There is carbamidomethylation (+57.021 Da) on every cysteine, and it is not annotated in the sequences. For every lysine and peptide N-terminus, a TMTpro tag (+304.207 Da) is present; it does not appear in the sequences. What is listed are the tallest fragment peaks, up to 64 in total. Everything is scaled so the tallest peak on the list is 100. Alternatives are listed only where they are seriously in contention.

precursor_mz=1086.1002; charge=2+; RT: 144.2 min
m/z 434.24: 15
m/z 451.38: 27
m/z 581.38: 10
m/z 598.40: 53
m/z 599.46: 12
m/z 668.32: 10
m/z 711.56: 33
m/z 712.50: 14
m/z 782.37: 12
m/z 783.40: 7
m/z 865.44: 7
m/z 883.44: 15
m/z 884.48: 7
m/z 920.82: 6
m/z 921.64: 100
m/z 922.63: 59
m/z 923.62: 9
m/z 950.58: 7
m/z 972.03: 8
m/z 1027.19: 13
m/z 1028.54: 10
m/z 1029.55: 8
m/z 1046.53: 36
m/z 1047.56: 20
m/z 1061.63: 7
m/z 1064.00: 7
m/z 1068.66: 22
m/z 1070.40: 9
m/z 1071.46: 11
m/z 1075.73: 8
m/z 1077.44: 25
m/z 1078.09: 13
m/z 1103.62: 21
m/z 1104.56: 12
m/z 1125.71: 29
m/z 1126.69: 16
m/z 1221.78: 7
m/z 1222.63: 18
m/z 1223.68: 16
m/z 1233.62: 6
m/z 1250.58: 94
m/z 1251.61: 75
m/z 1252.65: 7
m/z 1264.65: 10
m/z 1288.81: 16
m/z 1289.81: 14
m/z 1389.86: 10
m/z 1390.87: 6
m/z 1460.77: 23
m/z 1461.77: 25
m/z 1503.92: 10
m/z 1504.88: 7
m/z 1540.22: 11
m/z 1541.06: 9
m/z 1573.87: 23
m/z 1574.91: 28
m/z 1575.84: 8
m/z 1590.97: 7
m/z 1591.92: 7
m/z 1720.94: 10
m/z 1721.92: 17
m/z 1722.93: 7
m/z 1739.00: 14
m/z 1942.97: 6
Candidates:
* EFSNTYGFPIIFK | high
Modifications: only the fixed ones | Calculated monoisotopic mass: 2170.1960 Da | Cleavages seen: 11 of 12 | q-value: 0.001 | Protein match: Pyruvate carboxylase, mitochondrial (PC, P11498) | Position in protein: 182-194 | Organism: Homo sapiens | Specificity: one end was not made by the enzyme | Residues whose order the peaks leave open: P9-I10
Peaks accounted for:
y(5)	921.64
b(8)	1250.58
b(8) isotope	1251.61
y(5) isotope	922.63
y(2)	598.40
b(6)	1046.53
y(3)	711.56
y(7)	1125.71
b(11) isotope	1574.91
y(1)	451.38
precursor-H2O 2+	1077.44
b(10) isotope	1461.77
b(11)	1573.87
b(10)	1460.77
y(6)	1068.66
b(7)	1103.62
b(6) isotope	1047.56
a(8)	1222.63
y(7) isotope	1126.69
y(8)	1288.81
b(5)	883.44
b(1)	434.24
y(3) isotope	712.50
y(8) isotope	1289.81
b(7) isotope	1104.56
y(2) isotope	599.46
b(4)	782.37
b(12)	1720.94
y(10)	1503.92
b(6)-H2O	1028.54
y(9)	1389.86
b(2)	581.38
b(3)	668.32
y(10) isotope	1504.88
y(11) isotope	1591.92
b(5) isotope	884.48
b(4) isotope	783.40
b(5)-H2O	865.44
y(11)	1590.97
b(8)-NH3	1233.62
y(9) isotope	1390.87

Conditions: The material is from Homo sapiens. Recorded for this sample: strain: HEK293A; material: cells; extract: streptavidin pulldown of biotinylated proteins; multiplexed conditions: Galphaq(Q209L)-TurboID, Galphaq(wild type)-TurboID, TurboID-CaaX control. Protease for the digest: trypsin. Data were collected with CID fragmentation on Orbitrap Fusion. Fragments were measured at unit resolution, so match them within 0.5 m/z.